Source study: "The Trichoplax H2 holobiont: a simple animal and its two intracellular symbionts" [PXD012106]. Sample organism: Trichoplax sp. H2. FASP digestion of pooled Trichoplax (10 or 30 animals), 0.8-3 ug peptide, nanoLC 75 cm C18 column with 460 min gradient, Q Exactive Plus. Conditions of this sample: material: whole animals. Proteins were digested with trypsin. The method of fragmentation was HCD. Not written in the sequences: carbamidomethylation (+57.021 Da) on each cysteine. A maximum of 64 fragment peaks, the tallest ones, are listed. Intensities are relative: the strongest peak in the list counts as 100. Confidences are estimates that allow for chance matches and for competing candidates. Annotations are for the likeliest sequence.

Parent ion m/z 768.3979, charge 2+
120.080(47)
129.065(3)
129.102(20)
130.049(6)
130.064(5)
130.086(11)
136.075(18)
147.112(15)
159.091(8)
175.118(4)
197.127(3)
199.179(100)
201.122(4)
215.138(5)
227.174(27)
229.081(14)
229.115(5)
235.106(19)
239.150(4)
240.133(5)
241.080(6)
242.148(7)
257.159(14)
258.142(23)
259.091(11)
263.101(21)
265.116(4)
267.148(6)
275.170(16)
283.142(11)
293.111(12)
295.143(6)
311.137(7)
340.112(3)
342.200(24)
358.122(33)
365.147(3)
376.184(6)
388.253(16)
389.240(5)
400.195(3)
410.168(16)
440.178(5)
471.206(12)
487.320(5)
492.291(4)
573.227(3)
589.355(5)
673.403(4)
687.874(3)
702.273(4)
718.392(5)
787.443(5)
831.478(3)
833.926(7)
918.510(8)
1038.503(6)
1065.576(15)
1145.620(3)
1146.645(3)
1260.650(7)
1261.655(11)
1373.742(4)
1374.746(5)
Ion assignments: 120.080 (imm F) | 129.102 (y1-H2O) | 130.086 (y1-NH3) | 147.112 (y1) | 229.081 (b2) | 258.142 (y2-H2O) | 340.112 (b3-H2O) | 358.122 (b3) | 389.240 (y3) | 471.206 (b4) | 589.355 (y5) | 718.392 (y6) | 831.478 (y7) | 918.510 (y8) | 1065.576 (y9)
Suggested sequence: (ac)-GEEIFSLESLLEK
Confidence: firm
Modifications: acetylation on the N-terminus
Calculated monoisotopic mass: 1534.7767 Da
Precursor error: +3.0 ppm
Bond coverage: 9 of 12
From protein: Beta-ureidopropionase (TRIADDRAFT_26813, B3RYX4)
Location: 2-14
Measured neutral mass: 1534.781 Da
Order not shown by the fragments: G1-E2, S9-L10, L11-E12
Looks chimeric with: LLDFFYEIDETKNWVIQK [z=3] - 227.174 (b2) | 275.170 (y2) | 342.200 (b3) | 388.253 (y3) | 487.320 (y4) | 673.403 (y5) | 787.443 (y6) | 1145.620 (y9) | 1260.650 (y10) | 1373.742 (y11)